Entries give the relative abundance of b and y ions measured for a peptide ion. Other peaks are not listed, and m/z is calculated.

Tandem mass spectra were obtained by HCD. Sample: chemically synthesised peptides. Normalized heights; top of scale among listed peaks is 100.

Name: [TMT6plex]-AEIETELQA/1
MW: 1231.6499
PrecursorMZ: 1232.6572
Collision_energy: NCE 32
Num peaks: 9
218.1135 1 y2+
301.2073 16 b1+
430.2499 61 b2+
543.3340 38 b3+
672.3766 64 b4+
773.4243 36 b5+
902.4669 100 b6+
1015.5509 46 b7+
1143.6095 28 b8+

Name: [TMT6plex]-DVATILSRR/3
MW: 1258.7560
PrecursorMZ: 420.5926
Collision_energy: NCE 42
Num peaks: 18
175.1190 84 y1+
209.6297 3 y3++
266.1717 7 y4++
322.7137 5 y5++
331.2201 8 y2+
345.1971 80 b1+
373.2376 4 y6++
408.7561 6 y7++
418.2521 13 y3+
444.2656 85 b2+
458.2903 18 y8++
515.3027 100 b3+
531.3362 13 y4+
543.3295 4 b8++
616.3503 44 b4+
644.4202 4 y5+
729.4344 9 b5+
745.4679 4 y6+

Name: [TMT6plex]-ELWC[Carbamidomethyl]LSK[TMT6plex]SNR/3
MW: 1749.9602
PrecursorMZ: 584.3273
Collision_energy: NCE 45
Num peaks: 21
175.1190 100 y1+
289.1619 6 y2+
359.2128 90 b1+
367.2296 2 y4++
376.1939 12 y3+
410.7455 3 y5++
467.2876 4 y6++
472.2969 77 b2+
547.3029 6 y7++
640.3426 8 y8++
658.3762 31 b3+
688.3940 2 b7++
696.8846 7 y9++
788.9315 5 b9++
818.4068 22 b4+
820.4838 9 y5+
931.4909 8 b5+
933.5679 7 y6+
1018.5229 5 b6+
1093.5985 14 y7+
1279.6779 5 y8+

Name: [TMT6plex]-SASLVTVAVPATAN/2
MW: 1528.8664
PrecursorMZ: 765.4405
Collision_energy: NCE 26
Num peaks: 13
133.0608 4 y1+
204.0979 2 y2+
305.1456 6 y3+
473.2354 100 y5+
572.3038 6 y6+
588.3555 3 b4+
643.3409 2 y7+
687.4238 9 b5+
788.4716 8 b6+
887.5400 12 b7+
958.5771 32 b8+
1057.6455 68 b9+
1225.7354 2 b11+

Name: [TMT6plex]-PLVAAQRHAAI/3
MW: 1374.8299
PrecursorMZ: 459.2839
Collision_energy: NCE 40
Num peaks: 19
132.1019 16 y1+
203.1390 9 y2+
327.2230 4 b1+
411.2350 4 y4+
440.3070 100 b2+
483.3083 69 b7++
539.3754 49 b3+
551.8378 44 b8++
567.3362 5 y5+
587.3563 13 b9++
610.4125 21 b4+
622.8749 4 b10++
681.4497 7 b5+
695.3947 7 y6+
766.4318 10 y7+
809.5082 5 b6+
837.4689 10 y8+
936.5374 1 y9+
965.6094 2 b7+

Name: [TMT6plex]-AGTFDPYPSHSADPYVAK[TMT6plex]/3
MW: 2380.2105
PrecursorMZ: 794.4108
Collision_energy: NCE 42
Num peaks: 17
120.0811 4 immonium F
301.2073 8 b1+
358.2288 7 b2+
376.2757 23 y1+
447.3128 28 y2+
459.2765 19 b3+
546.3813 16 y3+
606.3448 11 b4+
709.4446 6 y4+
721.3718 100 b5+
806.4974 38 y5+
818.4246 5 b6+
921.5243 4 y6+
981.4879 11 b7+
992.5614 2 y7+
1079.5934 2 y8+
1165.5728 2 b9+

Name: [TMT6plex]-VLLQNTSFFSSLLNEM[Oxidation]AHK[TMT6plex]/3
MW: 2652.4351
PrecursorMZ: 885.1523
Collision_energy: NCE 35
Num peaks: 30
257.1710 17 y2++
292.6895 5 y3++
329.2386 31 b1+
366.2072 7 y4++
376.2757 100 y1+
430.7285 4 y5++
442.3227 42 b2+
487.7500 11 y6++
513.3347 68 y2+
544.2920 9 y7++
555.4067 46 b3+
584.3718 41 y3+
683.4653 49 b4+
731.4072 11 y4+
797.5082 38 b5+
860.4498 9 y5+
898.5559 31 b6+
974.4927 22 y6+
985.5880 65 b7+
1087.5768 14 y7+
1132.6564 45 b8+
1200.6608 5 y8+
1279.7247 21 b9+
1287.6929 4 y9+
1366.7568 11 b10+
1374.7249 6 y10+
1453.7888 11 b11+
1521.7933 5 y11+
1566.8729 7 b12+
1679.9570 7 b13+

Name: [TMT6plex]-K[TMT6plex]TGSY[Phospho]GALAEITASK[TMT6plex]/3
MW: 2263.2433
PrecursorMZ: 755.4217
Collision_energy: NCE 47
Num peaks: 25
294.2177 15 b1++
344.7415 10 b2++
373.2523 14 b3++
376.2757 58 y1+
416.7683 37 b4++
463.3078 84 y2+
534.3448 62 y3+
538.2831 29 b5++
566.7938 88 b6++
587.4281 27 b1+
602.3124 100 b7++
635.3926 80 y4+
658.8544 33 b8++
688.4758 9 b2+
694.3730 10 b9++
745.4973 6 b3+
748.4766 20 y5+
758.8943 3 b10++
832.5293 6 b4+
877.5192 10 y6+
948.5563 11 y7+
1075.5590 3 b5+
1132.5804 8 b6+
1203.6176 6 b7+
1316.7015 3 b8+